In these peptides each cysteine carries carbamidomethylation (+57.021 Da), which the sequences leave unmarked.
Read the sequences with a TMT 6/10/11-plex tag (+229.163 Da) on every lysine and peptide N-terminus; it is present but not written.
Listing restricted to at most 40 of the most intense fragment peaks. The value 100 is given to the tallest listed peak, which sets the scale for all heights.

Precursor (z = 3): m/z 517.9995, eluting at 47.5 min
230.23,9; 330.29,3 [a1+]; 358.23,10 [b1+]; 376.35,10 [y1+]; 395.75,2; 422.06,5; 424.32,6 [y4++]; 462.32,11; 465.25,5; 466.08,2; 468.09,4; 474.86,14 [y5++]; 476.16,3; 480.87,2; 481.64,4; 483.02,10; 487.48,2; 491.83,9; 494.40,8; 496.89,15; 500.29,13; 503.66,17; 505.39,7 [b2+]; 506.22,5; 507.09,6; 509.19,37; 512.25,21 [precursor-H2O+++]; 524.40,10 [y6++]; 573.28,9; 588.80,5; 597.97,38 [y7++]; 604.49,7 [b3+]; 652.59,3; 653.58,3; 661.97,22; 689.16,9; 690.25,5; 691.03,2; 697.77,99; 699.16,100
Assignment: QFVTGGKK
Confidence in the match: confident, 99%
Formula: C63[13C]12H125N14[15N]3O17
Calculated monoisotopic mass: 1550.9753 Da
Precursor mass error: +0.9 ppm
Explained intensity: 23%
Organism: Mus musculus
Observed mass: 1550.977 Da
Residues the ladder does not order: G5-K7

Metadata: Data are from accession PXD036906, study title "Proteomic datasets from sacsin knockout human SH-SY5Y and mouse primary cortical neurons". The sample was obtained from Mus musculus. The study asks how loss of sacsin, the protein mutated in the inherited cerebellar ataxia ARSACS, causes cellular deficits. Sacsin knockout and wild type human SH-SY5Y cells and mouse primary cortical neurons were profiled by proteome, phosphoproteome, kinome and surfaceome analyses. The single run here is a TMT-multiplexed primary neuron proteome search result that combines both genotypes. Protein cleavage by trypsin. Fragmentation: CID. Fragments were measured at unit resolution, so match them within 0.5 m/z.